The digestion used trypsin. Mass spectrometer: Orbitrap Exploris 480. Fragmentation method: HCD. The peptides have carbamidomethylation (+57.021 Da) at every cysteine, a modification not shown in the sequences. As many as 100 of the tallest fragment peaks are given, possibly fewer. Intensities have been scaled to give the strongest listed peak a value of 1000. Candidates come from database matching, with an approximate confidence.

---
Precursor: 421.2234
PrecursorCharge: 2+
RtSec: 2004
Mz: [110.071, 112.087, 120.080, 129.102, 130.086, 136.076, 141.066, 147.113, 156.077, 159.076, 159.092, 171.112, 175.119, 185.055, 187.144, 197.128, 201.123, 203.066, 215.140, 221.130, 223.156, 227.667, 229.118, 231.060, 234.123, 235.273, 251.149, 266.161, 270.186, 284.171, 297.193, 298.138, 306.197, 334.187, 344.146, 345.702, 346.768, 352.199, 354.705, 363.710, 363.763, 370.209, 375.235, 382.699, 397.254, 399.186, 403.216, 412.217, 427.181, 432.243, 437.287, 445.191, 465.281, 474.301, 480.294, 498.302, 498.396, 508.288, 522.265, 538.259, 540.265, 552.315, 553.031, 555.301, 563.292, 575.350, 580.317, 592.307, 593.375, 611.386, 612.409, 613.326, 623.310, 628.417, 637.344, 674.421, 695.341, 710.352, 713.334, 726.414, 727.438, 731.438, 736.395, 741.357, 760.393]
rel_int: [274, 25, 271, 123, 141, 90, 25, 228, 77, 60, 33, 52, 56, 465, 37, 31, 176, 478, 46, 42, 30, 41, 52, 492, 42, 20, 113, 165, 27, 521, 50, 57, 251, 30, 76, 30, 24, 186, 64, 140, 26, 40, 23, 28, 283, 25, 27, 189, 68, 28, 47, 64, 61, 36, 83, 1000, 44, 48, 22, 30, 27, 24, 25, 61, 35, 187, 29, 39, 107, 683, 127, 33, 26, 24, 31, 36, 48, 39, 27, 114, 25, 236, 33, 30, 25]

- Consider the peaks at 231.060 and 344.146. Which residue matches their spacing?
  The gap comes to 113.086. The residue that fits is leucine or isoleucine (L/I), residue mass 113.084.

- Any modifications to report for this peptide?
  No, none.

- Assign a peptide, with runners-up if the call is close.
  DDLTLHK
ID confidence: 99%
Other candidates: -

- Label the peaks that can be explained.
  imm(H) (110.071); y1-H2O (129.102); y1-NH3 (130.086); y1 (147.113); internal LT-CO (187.144); internal LT-H2O (197.128); internal DL-CO (201.123); a2 (203.066); internal LT (215.140); internal LH-CO (223.156); internal DL (229.118); b2 (231.060); internal LH (251.149); y2-H2O (266.161); y2 (284.171); y5-H2O^2 (297.193); y5^2 (306.197); internal TLH-H2O (334.187); b3 (344.146); internal TLH (352.199); y6-H2O^2 (354.705); y6^2 (363.710); y3 (397.254); precursor-H2O^2 (412.217); b4-H2O (427.181); b4 (445.191); internal LTLH (465.281); y4-H2O (480.294); y4 (498.302); b5-H2O (540.265); y5-H2O (593.375); y5 (611.386); y6 (726.414)

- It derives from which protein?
  Keratin, type I cytoskeletal 20 (KRT20, P35900), residues 181 to 187.

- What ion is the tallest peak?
  The peak at m/z 498.302 comes from y4, that is, the last 4 residues (TLHK), charge 1+.

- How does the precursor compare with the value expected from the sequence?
  The mass error is -2.2 ppm, as the calculated m/z is 421.2243.

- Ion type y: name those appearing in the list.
  y1, y2, y3, y4, y5 and y6.